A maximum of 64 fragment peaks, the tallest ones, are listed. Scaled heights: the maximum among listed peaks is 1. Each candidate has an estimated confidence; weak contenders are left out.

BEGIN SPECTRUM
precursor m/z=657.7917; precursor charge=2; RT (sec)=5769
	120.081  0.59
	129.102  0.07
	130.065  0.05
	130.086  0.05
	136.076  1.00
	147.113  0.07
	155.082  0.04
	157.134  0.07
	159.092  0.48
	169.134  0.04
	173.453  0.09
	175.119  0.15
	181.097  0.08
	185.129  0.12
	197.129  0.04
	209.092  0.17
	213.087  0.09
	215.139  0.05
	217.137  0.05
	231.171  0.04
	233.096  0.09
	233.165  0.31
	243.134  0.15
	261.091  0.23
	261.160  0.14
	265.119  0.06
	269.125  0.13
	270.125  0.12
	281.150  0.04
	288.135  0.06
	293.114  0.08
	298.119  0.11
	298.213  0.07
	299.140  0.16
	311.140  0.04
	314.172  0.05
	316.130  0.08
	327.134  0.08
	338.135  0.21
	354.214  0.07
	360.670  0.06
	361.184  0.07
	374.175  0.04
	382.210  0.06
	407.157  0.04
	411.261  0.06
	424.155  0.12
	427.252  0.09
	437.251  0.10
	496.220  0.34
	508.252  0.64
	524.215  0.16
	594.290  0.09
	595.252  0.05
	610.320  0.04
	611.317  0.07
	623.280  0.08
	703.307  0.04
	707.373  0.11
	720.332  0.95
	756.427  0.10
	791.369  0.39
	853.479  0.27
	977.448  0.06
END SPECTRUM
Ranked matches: {"(pyro)-QPEWAPDFGER": "99%"}
Mods: cyclisation to pyroglutamate on the N-terminus
Chemical formula: C60H79N15O19
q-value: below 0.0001
Protein: glutamate formimidoyltransferase (ftcD, D5RBK0)
Taxon: Fusobacterium nucleatum
Observed mass: 1313.569 Da
Order taken from the database: Q1-P2, G9-E10
Annotated peaks: 175.119 (y1 +R) | 361.184 (y3 +GE) | 508.252 (y4 +F) | 623.280 (y5 +D) | 720.332 (y6 +P) | 360.670 (y6^2) | 791.369 (y7 +A) | 977.448 (y8 +W) | 209.092 (b2 +(pyro)-QP) | 338.135 (b3 +E) | 524.215 (b4 +W) | 595.252 (b5 +A) | 703.307 (y6-NH3) | 181.097 (a2) | 496.220 (a4) | 213.087 (int. PD) | 288.135 (int. EW-CO) | 298.119 (int. EW-H2O) | 316.130 (int. EW) | 120.081 (immonium F) | 159.092 (immonium W)

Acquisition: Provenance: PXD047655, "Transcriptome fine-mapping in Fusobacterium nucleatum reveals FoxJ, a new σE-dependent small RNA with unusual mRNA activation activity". This sample is of Fusobacterium nucleatum subsp. nucleatum ATCC 23726 origin. Sample details: strain: ATCC 23726; material: cells; genome: NZ_CP028109.1. The enzyme used for digestion was trypsin. These are HCD spectra acquired on Orbitrap Fusion.